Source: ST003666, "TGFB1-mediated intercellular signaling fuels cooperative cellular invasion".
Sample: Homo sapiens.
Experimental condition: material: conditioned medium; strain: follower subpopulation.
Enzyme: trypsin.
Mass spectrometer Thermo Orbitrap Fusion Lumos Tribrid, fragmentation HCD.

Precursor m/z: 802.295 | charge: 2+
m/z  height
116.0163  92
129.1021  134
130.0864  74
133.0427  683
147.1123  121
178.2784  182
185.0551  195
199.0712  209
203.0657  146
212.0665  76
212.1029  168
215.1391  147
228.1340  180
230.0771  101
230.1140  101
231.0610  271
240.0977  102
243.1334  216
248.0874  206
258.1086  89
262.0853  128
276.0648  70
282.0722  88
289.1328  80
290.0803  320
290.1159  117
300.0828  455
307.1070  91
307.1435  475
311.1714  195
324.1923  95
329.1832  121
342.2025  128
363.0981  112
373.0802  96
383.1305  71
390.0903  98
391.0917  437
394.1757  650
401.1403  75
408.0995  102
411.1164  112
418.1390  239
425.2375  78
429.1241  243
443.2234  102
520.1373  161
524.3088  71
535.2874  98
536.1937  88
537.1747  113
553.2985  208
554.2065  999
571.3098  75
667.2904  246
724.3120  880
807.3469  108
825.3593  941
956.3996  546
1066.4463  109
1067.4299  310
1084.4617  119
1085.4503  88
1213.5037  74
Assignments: [(147.1123, "y1"), (307.1435, "y2"), (394.1757, "y3"), (554.2065, "y4"), (667.2904, "y5"), (724.3120, "y6"), (825.3593, "y7"), (956.3996, "y8"), (1084.4617, "y9"), (1213.5037, "y10"), (231.0610, "b2"), (391.0917, "b3"), (520.1373, "b4"), (129.1021, "y1-18"), (130.0864, "y1-17"), (289.1328, "y2-18"), (290.1159, "y2-17"), (536.1937, "y4-18"), (537.1747, "y4-17"), (807.3469, "y7-18"), (1066.4463, "y9-18"), (1067.4299, "y9-17"), (373.0802, "b3-18"), (203.0657, "a2"), (363.0981, "a3"), (230.1140, "int(EQ-28)"), (240.0977, "int(EQ-18)"), (258.1086, "int(EQ)"), (262.0853, "int(C[Carbamidomethyl]E-28)"), (276.0648, "int(DC[Carbamidomethyl])"), (290.0803, "int(C[Carbamidomethyl]E)"), (390.0903, "int(C[Carbamidomethyl]SC[Carbamidomethyl]-18)"), (408.0995, "int(C[Carbamidomethyl]SC[Carbamidomethyl])"), (418.1390, "int(C[Carbamidomethyl]EQ)"), (133.0427, "imm. C(cam)")]
Interpretation: DDC[Carbamidomethyl]EQMTGLC[Carbamidomethyl]SC[Carbamidomethyl]K
Confidence: very high
Modifications: carbamidomethylation on C3, carbamidomethylation on C10 and carbamidomethylation on C12
Chemical formula: C59H98N18O26S4
Theoretical neutral mass: 1602.5783 Da
Intensity explained: 69%
Bonds covered: 11 of 12
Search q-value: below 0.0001
Taxon: Homo sapiens